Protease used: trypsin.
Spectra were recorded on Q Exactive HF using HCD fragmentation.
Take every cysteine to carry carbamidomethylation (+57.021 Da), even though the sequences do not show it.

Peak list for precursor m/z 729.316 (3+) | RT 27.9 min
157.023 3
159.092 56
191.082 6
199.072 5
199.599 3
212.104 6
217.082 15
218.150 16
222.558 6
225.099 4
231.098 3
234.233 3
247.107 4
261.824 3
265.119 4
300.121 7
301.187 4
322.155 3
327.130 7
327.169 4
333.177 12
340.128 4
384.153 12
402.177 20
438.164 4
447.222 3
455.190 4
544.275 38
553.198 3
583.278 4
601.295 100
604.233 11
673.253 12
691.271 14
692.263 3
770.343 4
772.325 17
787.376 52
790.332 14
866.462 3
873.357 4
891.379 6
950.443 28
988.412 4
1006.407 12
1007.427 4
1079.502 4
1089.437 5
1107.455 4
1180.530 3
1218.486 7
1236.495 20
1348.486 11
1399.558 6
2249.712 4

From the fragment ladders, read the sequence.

Precursor m/z = 729.316, charge = 3+, neutral mass = 2184.926 Da.

Stepping through the y ions from the C-terminus, beginning from water plus a proton (19.018):
y2 218.150: +199.132 = a gap consistent with A + K
y3 333.177: +115.027 = D
y4 447.222: +114.045 = N
y5 544.275: +97.053 = P
y6 601.295: +57.020 = G
y7 787.376: +186.081 = W
y8 950.443: +163.067 = Y
y10 1180.530: +230.087 = a gap consistent with E + T
Mass difference, last y ion to MH+: 1005.40 = an open gap

b series, reading in from the N-terminus, initial value a proton (1.007):
b2 265.119: +264.112 = a gap consistent with T + Y
b3 402.177: +137.058 = H
b5 604.233: +202.056 = a gap consistent with D + S
b6 691.271: +87.038 = S
b7 790.332: +99.061 = V
b8 891.379: +101.047 = T
b9 1006.407: +115.028 = D
b10 1107.455: +101.048 = T
b11 1236.495: +129.040 = E
b12 1399.558: +163.063 = Y

So far the sequence reads <gap 264.112>H<gap 202.056>SVTDTEYWGPND<gap 199.132>, with masses in place of the unread parts.

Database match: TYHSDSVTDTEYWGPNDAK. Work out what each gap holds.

Gap 264.112 -> TY (264.111)
Gap 202.056 -> SD (202.059)
Gap 199.132 -> AK (199.132)
Whole peptide: calculated 2184.924 Da, measured 2184.926.

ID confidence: secure, 99%
Peak assignments: y2 (218.150); y3 (333.177); y4 (447.222); y5 (544.275); y6 (601.295); y7 (787.376); y8 (950.443); y10 (1180.530); b2 (265.119); b3 (402.177); b5 (604.233); b6 (691.271); b7 (790.332); b8 (891.379); b9 (1006.407); b10 (1107.455); b11 (1236.495); b12 (1399.558); y6-H2O (583.278); y7-NH3 (770.343); b2-H2O (247.107); b6-H2O (673.253); b7-H2O (772.325); b8-H2O (873.357); b9-H2O (988.412); b10-H2O (1089.437); b11-H2O (1218.486); int TD-H2O (199.072); int PN (212.104); int TD (217.082); int HS (225.099); int TE (231.098); int PND (327.130); int HSD (340.128); int GPND (384.153); imm W (159.092)